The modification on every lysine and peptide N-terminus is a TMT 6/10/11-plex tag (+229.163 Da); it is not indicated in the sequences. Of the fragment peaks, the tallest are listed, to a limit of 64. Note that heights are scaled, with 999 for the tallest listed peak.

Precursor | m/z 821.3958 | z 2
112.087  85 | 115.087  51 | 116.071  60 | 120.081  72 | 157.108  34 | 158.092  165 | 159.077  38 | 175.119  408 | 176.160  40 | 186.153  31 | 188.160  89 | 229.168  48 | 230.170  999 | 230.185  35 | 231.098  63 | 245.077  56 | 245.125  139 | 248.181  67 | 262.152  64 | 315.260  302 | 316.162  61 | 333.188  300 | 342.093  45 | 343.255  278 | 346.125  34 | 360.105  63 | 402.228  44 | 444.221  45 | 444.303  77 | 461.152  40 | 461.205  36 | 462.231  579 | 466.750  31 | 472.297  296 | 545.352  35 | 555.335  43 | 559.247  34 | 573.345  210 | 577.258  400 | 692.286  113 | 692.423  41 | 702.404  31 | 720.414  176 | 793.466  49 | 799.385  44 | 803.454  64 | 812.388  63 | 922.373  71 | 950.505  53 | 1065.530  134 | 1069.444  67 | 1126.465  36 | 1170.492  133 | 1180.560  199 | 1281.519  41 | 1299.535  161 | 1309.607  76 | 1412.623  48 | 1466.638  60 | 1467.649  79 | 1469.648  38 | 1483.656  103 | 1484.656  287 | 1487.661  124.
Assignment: IETFTEDDEASR
Confidence: 99%
Other contenders: n/a
Bonds covered: 10 of 11
Protein match: Glutamate--cysteine ligase catalytic subunit (GCLC, P48506)
Precursor neutral mass: 1640.777 Da
Peptide ends: one end was not made by the enzyme
Order not shown by the fragments: T5-E6
Interpreted peaks: 175.119 = y1, 262.152 = y2, 333.188 = y3, 462.231 = y4, 577.258 = y5, 692.286 = y6, 922.373 = y8, 1069.444 = y9, 1170.492 = y10, 1299.535 = y11, 343.255 = b1, 472.297 = b2, 573.345 = b3, 720.414 = b4, 950.505 = b6, 1065.530 = b7, 1180.560 = b8, 1309.607 = b9, 157.108 = y1-H2O, 158.092 = y1-NH3, 245.125 = y2-NH3, 316.162 = y3-NH3, 444.221 = y4-H2O, 559.247 = y5-H2O, 1281.519 = y11-H2O, 555.335 = b3-H2O, 702.404 = b4-H2O, 803.454 = b5-H2O, 315.260 = a1, 444.303 = a2, 545.352 = a3, 692.423 = a4, 812.388 = prec-H2O++, 159.077 = internal-AS, 231.098 = internal-ET, 245.077 = internal-ED, 342.093 = internal-EDD-H2O, 346.125 = internal-TED, 360.105 = internal-EDD, 461.152 = internal-TEDD, 112.087 = imm(R-NH3), 120.081 = imm(F), 230.170 = tag ion

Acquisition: The sample was obtained from Homo sapiens. The sample: strain: HUDEP2; material: cells; mixed conditions: wild type and HBB knockout. Peptides were produced with trypsin as the protease. The fragmentation method was HCD, and the measurements were made on LTQ Orbitrap.